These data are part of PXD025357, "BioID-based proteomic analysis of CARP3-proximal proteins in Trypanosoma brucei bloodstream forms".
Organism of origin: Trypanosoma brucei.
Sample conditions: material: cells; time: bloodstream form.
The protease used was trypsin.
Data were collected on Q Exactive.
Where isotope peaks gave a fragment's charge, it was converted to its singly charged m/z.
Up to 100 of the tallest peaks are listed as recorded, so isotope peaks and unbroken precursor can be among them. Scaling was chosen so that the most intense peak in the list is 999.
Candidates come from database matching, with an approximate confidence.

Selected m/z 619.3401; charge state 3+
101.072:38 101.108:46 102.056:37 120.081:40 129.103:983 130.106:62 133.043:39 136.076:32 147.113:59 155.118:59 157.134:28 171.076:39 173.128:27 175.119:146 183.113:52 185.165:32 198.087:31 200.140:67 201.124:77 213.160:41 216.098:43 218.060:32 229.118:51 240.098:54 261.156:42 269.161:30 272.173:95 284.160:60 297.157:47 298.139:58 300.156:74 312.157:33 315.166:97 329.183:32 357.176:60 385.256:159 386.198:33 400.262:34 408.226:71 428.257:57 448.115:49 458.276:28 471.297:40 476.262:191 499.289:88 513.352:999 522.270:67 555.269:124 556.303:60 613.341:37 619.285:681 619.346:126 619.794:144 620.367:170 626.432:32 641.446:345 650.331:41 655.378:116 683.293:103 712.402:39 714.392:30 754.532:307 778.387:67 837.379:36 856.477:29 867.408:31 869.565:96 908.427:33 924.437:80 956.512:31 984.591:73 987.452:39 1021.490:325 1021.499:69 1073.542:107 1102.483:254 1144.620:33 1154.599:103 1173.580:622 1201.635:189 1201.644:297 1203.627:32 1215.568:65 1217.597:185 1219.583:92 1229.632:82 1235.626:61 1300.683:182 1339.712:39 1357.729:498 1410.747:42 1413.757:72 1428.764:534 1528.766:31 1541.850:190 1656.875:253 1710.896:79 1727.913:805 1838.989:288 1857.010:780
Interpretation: KADLAGVGC(cam)DDIKPLRK
Est. probability: 99%
Alternative assignments: none close
PTMs: carbamidomethylation on C9; Monoisotopic mass: 1854.9986 Da; Source protein: Uncharacterized protein (Tb03.48K5.60, Q582S6); Protein positions: 99-115; Protein's organism: Trypanosoma brucei; Neutral mass: 1854.998 Da; Stretches of unproven order: G6-V7, P14-R16
Fragment assignments: 101.108 -> a1, 129.103 -> y1-H2O, 130.106 -> y1-H2O isotope, 133.043 -> imm(C(cam)), 147.113 -> y1, 183.113 -> b2-NH3, 200.140 -> b2, 201.124 -> DL-CO internal, 218.060 -> GC(cam) internal, 229.118 -> DL internal, 297.157 -> b3-H2O, 298.139 -> b3-NH3, 300.156 -> ADL internal, 315.166 -> b3, 357.176 -> DLAG internal, 448.115 -> GC(cam)DD internal, 499.289 -> b5, 513.352 -> y4, 613.341 -> p-H2O³⁺, 641.446 -> y5, 655.378 -> b7, 712.402 -> b8, 754.532 -> y6, 869.565 -> y7, 984.591 -> y8, 987.452 -> b10, 1102.483 -> b11, 1144.620 -> y9, 1201.635 -> y10, 1215.568 -> b12, 1339.712 -> y12-H2O, 1357.729 -> y12, 1410.747 -> y13-H2O, 1428.764 -> y13, 1541.850 -> y14, 1656.875 -> y15, 1710.896 -> y16-NH3, 1727.913 -> y16